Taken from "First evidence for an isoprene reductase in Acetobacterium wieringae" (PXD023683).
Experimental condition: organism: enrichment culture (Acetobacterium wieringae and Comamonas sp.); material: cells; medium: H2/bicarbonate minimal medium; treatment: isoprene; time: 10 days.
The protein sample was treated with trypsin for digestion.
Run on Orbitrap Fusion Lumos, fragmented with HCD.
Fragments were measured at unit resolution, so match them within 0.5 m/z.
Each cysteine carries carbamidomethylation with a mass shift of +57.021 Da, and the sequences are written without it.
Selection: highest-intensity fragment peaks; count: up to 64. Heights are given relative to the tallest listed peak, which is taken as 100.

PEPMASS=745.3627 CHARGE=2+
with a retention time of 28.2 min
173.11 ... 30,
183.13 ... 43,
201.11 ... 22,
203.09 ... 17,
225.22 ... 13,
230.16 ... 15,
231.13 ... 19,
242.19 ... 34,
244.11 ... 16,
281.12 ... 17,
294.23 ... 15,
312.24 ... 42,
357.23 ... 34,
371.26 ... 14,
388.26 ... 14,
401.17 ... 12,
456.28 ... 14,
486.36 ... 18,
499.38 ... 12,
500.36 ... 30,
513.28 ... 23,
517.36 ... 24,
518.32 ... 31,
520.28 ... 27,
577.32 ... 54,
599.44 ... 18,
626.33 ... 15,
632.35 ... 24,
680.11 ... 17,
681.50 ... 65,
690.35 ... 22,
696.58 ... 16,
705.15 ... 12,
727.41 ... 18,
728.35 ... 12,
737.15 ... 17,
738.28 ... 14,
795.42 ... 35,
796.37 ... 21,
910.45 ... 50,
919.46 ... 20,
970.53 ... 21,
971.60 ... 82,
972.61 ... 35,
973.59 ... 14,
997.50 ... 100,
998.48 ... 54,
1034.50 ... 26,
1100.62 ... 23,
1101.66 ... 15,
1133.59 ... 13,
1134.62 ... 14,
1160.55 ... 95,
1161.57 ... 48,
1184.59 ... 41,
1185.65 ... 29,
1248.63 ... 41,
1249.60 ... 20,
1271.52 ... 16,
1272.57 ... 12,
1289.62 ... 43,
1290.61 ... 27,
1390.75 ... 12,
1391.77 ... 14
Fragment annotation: 294.23 [y2 +M[Oxidation]K] | 520.28 [y4 +PE] | 577.32 [y5 +G] | 690.35 [y6 +L] | 919.46 [y8 +TQ] | 1034.50 [y9 +D] | 1133.59 [y10 +V] | 1248.63 [y11 +D] | 242.19 [b2 +LQ] | 357.23 [b3 +D] | 456.28 [b4 +V] | 970.53 [b9] | 225.22 [b2-NH3] | 1249.60 [y11 isotope]
Match: LQDVDTQLGPEM[Oxidation]K, confident
Modified residues: oxidation on M12
Monoisotopic mass: 1488.7130 Da
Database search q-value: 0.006
Measured neutral mass: 1488.711 Da
Residues the ladder does not order: L1-Q2, T6-Q7, P10-E11, M12-K13